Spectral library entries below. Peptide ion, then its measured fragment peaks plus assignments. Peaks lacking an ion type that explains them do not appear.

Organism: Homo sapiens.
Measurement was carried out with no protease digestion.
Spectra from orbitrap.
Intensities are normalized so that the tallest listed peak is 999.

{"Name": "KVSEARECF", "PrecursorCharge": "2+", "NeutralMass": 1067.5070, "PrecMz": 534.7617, "x": [84.082, 101.108, 102.056, 120.081, 166.086, 200.176, 210.160, 211.144, 228.172, 525.755, 625.277, 754.318, 823.330, 841.350, 903.425, 940.424, 1068.515], "relInt": [609, 64, 11, 31, 27, 21, 32, 24, 53, 26, 173, 48, 18, 999, 21, 503, 542], "label": ["imm(K-NH3)", "a1", "imm(E)", "imm(F)", "y1", "a2", "b2-H2O", "b2-NH3", "b2", "precursor-H2O++", "y5", "y6", "y7-H2O", "y7", "b8", "y8", "precursor"]}
Conf.: very high

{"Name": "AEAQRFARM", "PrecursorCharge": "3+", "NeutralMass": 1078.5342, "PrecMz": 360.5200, "x": [84.044, 101.072, 102.056, 104.054, 112.088, 120.081, 150.059, 173.093, 183.077, 200.103, 201.087, 306.161, 340.687, 377.196, 431.720, 524.269, 791.400, 808.428, 879.463, 990.496, 1008.505], "relInt": [60, 10, 165, 30, 18, 39, 12, 257, 16, 18, 91, 19, 26, 27, 26, 58, 44, 60, 999, 157, 548], "label": ["imm(E-H2O)", "imm(Q)", "imm(E)", "imm(M)", "imm(R-NH3)", "imm(F)", "y1", "a2", "b2-H2O", "internal-AQ", "b2", "y2", "y5++", "y3", "y7-NH3++", "y4", "y6-NH3", "y6", "y7", "y8-H2O", "y8"]}
Conf.: very high

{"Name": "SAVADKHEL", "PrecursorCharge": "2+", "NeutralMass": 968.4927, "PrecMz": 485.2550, "x": [72.082, 84.045, 84.082, 86.098, 88.040, 102.056, 110.072, 131.082, 132.103, 159.077, 240.135, 242.151, 258.145, 356.685, 397.218, 398.204, 526.300, 623.327, 641.323, 691.357, 712.365, 811.426, 882.469], "relInt": [999, 120, 364, 245, 21, 129, 262, 422, 68, 447, 29, 158, 124, 94, 32, 280, 81, 49, 122, 51, 402, 513, 104], "label": ["imm(V)", "imm(E-H2O)", "imm(K-NH3)", "imm(L/I)", "imm(D)", "imm(E)", "imm(H)", "a2", "y1", "b2", "b3-H2O", "internal-AVA", "b3", "y6++", "y7-H2O++", "y3", "y4", "y5-H2O", "y5", "b7-H2O", "y6", "y7", "y8"]}
Conf.: very high

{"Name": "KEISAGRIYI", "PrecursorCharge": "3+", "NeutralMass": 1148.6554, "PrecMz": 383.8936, "x": [84.046, 84.082, 86.097, 101.108, 132.103, 136.076, 240.135, 241.119, 258.146, 295.165, 343.234, 353.219, 371.230, 419.252, 419.747, 440.252, 458.262, 501.276, 564.353, 621.371, 692.411, 725.404, 742.427, 761.429, 855.503, 990.576, 1018.574], "relInt": [53, 497, 999, 31, 300, 512, 116, 30, 60, 48, 56, 39, 118, 20, 24, 124, 71, 12, 12, 278, 118, 141, 599, 118, 242, 289, 139], "label": ["imm(E-H2O)", "imm(K-NH3)", "imm(L/I)", "a1", "y1", "imm(Y)", "b2-H2O", "b2-NH3", "b2", "y2", "a3", "b3-H2O", "b3", "b8-H2O++", "b8-NH3++", "b4-H2O", "b4", "b9-NH3++", "y4", "y5", "y6", "b7-NH3", "b7", "y7-H2O", "b8", "a9", "b9"]}
Conf.: very high

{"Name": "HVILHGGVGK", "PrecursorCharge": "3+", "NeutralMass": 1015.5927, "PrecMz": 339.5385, "x": [72.081, 74.061, 84.081, 86.097, 110.072, 129.103, 130.086, 147.113, 157.097, 185.165, 186.124, 187.108, 195.089, 204.134, 209.140, 213.160, 214.119, 237.135, 252.109, 332.210, 350.219, 351.176, 360.225, 364.234, 390.741, 417.247, 435.309, 463.304, 554.307, 600.361, 657.385, 667.387, 686.413, 714.401, 785.477, 813.472, 870.494, 1016.602], "relInt": [301, 29, 356, 219, 999, 256, 124, 76, 14, 60, 67, 77, 16, 153, 165, 27, 19, 169, 21, 99, 178, 18, 26, 24, 15, 244, 33, 219, 180, 167, 152, 107, 21, 518, 172, 55, 49, 241], "label": ["imm(V)", "y1++", "imm(K-NH3)", "imm(L/I)", "imm(H)", "y1-H2O", "y1-NH3", "y1", "internal-GV", "internal-VI-CO", "y2-H2O", "y2-NH3", "internal-HG", "y2", "a2", "internal-VI", "internal-GGV", "b2", "internal-HGG", "b3-H2O", "b3", "internal-HGGV", "y4", "internal-ILH", "y8++", "y5", "a4", "b4", "y6", "b5", "b6", "y7", "a7", "b7", "a8", "b8", "b9", "precursor"]}
Conf.: very high